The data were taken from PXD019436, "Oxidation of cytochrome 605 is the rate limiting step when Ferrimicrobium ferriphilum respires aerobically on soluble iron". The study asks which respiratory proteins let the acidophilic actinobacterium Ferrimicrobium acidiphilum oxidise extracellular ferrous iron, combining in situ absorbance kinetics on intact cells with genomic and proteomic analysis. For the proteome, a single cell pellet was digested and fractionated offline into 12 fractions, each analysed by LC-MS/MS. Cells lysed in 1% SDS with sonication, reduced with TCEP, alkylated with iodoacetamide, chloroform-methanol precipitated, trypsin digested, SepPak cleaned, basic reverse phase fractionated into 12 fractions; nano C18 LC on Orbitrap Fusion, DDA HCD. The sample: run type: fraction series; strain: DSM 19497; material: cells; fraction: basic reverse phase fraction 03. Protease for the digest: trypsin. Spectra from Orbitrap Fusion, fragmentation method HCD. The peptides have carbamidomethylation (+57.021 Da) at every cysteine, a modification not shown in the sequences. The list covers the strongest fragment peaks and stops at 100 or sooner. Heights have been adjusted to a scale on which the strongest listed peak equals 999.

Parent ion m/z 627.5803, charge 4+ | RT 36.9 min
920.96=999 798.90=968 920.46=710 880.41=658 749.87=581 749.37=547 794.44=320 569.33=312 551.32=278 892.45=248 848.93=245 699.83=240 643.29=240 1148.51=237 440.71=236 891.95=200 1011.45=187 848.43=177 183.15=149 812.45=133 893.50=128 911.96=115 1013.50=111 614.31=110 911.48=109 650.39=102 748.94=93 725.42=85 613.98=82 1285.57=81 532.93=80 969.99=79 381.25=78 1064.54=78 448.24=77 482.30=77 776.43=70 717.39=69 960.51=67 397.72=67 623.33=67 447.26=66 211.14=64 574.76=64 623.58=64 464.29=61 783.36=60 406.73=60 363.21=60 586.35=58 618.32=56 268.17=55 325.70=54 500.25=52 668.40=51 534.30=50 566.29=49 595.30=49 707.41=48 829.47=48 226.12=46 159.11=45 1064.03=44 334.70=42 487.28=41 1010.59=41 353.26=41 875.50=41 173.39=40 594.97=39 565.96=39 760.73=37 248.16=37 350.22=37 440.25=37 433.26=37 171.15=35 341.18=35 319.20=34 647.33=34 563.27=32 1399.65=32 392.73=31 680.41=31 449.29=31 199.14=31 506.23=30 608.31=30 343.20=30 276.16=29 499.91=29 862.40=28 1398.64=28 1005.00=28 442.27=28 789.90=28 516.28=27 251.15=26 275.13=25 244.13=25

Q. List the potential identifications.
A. PLGLTSVGSVVVIHHMPGYDEATK (confident)

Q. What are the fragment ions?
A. y2 (248.16); y3 (319.20); y4 (448.24); y5 (563.27); y7 (783.36); y8 (880.41); y8++ (440.71); y9 (1011.45); y9++ (506.23); y10 (1148.51); y10++ (574.76); y11 (1285.57); y11++ (643.29); y12 (1398.64); y12++ (699.83); y13++ (749.37); y13+++ (499.91); y14++ (798.90); y14+++ (532.93); y15++ (848.43); y15+++ (565.96); y16++ (891.95); y16+++ (594.97); y17++ (920.46); y17+++ (613.98); y18++ (969.99); y20++ (1064.03); b2 (211.14); b3 (268.17); b4 (381.25); b5 (482.30); b6 (569.33); b7 (668.40); b8 (725.42); b9 (812.45); b11 (1010.59); b14++ (680.41); b15++ (748.94); y8-H2O (862.40); y14-H2O++ (789.90); y19-NH3++ (1005.00); b5-H2O (464.29); b6-H2O (551.32); b7-H2O (650.39); b8-H2O (707.41); b9-H2O (794.44); a2 (183.15); a4 (353.26); p-NH3++++ (623.33); int. VV-CO (171.15); int. VV (199.14); int. SVG-H2O (226.12); int. SVG (244.13); int. IH (251.15); int. HH (275.13); int. VGSV (343.20); int. VIH (350.22); int. VVIH (449.29); int. VIHH (487.28); y13+++ M+1 (500.25); y15+++ M+1 (566.29); y16+++ M+1 (595.30); y17+++ M+1 (614.31); p-NH3++++ M+1 (623.58); y13++ M+1 (749.87); y15++ M+1 (848.93); y16++ M+1 (892.45); y17++ M+1 (920.96); y20++ M+1 (1064.54); y12 M+1 (1399.65)

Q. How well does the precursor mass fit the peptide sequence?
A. With a calculated m/z of 627.5795, the error comes to +1.2 ppm.

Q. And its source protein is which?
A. Carboxymethylenebutenolidase (clcD2, A0A0D8FRK6), residues 28 to 51.